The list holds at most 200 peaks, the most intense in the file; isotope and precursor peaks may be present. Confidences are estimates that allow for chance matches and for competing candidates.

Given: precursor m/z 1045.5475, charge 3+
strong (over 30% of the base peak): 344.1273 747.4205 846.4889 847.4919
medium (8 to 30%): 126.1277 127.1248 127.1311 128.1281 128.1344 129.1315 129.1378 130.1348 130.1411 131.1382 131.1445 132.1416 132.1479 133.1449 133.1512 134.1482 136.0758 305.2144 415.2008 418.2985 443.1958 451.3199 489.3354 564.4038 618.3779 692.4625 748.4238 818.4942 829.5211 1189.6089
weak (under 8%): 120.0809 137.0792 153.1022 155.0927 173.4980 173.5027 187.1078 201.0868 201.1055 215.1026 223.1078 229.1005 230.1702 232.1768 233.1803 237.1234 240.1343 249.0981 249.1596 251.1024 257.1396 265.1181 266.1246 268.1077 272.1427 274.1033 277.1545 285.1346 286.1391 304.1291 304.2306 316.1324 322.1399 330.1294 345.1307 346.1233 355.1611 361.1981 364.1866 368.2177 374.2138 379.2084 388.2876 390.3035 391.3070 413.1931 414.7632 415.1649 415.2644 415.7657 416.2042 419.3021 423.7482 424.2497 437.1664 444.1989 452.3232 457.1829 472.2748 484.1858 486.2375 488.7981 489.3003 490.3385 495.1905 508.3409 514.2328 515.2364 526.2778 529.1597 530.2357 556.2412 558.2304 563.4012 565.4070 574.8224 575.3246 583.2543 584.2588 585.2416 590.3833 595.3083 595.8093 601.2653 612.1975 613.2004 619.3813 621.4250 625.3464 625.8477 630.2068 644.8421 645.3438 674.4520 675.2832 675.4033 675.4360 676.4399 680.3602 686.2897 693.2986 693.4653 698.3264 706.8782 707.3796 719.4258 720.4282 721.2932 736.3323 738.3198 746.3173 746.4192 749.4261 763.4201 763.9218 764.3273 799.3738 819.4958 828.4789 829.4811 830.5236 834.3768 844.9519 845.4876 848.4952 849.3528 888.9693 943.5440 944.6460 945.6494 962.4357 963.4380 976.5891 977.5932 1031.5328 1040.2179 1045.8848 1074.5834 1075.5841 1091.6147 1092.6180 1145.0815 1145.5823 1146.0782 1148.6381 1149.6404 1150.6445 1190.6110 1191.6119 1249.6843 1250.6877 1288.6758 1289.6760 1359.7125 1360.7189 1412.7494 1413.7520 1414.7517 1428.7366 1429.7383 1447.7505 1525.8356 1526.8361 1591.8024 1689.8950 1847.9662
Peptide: (+304.21)-LAEEVPMDVASYLYTGDFHQLK(+304.21) (confident, 99%)
Modified residues: a TMTpro tag on the N-terminus and a TMTpro tag on K22
Molecular formula: C131[13C]14H222N28[15N]4O42S
Matched intensity: 89%
Neutral mass: 3133.621 Da
Ion assignments:
120.0809: imm. F
126.1277: tag reporter
127.1248: tag reporter
127.1311: tag reporter
128.1281: tag reporter
128.1344: tag reporter
129.1315: tag reporter
129.1378: tag reporter
130.1348: tag reporter
130.1411: tag reporter
131.1382: tag reporter
131.1445: tag reporter
132.1416: tag reporter
132.1479: tag reporter
133.1449: tag reporter
133.1512: tag reporter
134.1482: tag reporter
136.0758: imm. Y
137.0792: imm. Y iso1
187.1078: DV-CO internal
201.0868: AE internal
201.1055: PM-CO internal
215.1026: DV internal
223.1078: SY-CO internal
229.1005: PM internal
237.1234: YT-CO internal
249.1596: YL-CO internal
251.1024: SY internal
257.1396: FH-CO internal
265.1181: YT internal
266.1246: HQ internal
274.1033: TGD internal
277.1545: YL internal
285.1346: FH internal
286.1391: DVA internal
304.1291: ASY-H2O internal
305.2144: cleaved tag
322.1399: ASY internal
330.1294: AEE internal
344.1273: PMD internal
345.1307: PMD internal iso1
364.1866: SYL internal
379.2084: HQL internal
390.3035: a1
391.3070: a1 iso1
413.1931: FHQ internal
415.2644: y4++
415.7657: y4++ iso1
418.2985: b1
419.3021: b1 iso1
437.1664: YTGD internal
443.1958: VPMD internal
444.1989: VPMD internal iso1
451.3199: y1
452.3232: y1 iso1
457.1829: GDFH internal
488.7981: y5++
489.3003: y5++ iso1
489.3354: b2
490.3385: b2 iso1
514.2328: PMDVA internal
515.2364: PMDVA internal iso1
526.2778: FHQL internal
564.4038: y2
565.4070: y2 iso1
574.8224: y7++
575.3246: y7++ iso1
590.3833: a3
601.2653: PMDVAS internal
618.3779: b3
619.3813: b3 iso1
625.3464: y8++
625.8477: y8++ iso1
674.4520: y3-H2O
675.4360: y3-NH3
676.4399: y3-NH3 iso1
692.4625: y3
693.4653: y3 iso1
706.8782: y9++
707.3796: y9++ iso1
719.4258: a4
720.4282: a4 iso1
747.4205: b4
748.4238: b4 iso1
749.4261: b4 iso2
763.4201: y10++
763.9218: y10++ iso1
818.4942: a5
819.4958: a5 iso1
828.4789: b5-H2O
829.4811: b5-H2O iso1
829.5211: y4
830.5236: y4 iso1
844.9519: y11++
846.4889: b5
847.4919: b5 iso1
848.4952: b5 iso2
943.5440: b6
976.5891: y5
977.5932: y5 iso1
1074.5834: b7
1075.5841: b7 iso1
1091.6147: y6
1092.6180: y6 iso1
1145.0815: y17++
1145.5823: y17++ iso1
1146.0782: y17++ iso2
1148.6381: y7
1149.6404: y7 iso1
1150.6445: y7 iso2
1189.6089: b8
1190.6110: b8 iso1
1191.6119: b8 iso2
1249.6843: y8
1250.6877: y8 iso1
1288.6758: b9
1289.6760: b9 iso1
1359.7125: b10
1360.7189: b10 iso1
1412.7494: y9
1413.7520: y9 iso1
1414.7517: y9 iso2
1428.7366: b11-H2O
1429.7383: b11-H2O iso1
1525.8356: y10
1526.8361: y10 iso1
1591.8024: b12-H2O

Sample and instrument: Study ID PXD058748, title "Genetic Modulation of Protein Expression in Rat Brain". The sample was sourced from Rattus norvegicus. Whole brain lysed in urea, Lys-C and trypsin digestion, 11-plex or 16-plex TMT labelling, offline basic reversed-phase fractionation, acidic LC-MS/MS on Orbitrap Fusion. The sample: material: whole brain. Peptides were generated by digestion with trypsin. Tandem mass spectra were obtained on Orbitrap Fusion by means of HCD fragmentation.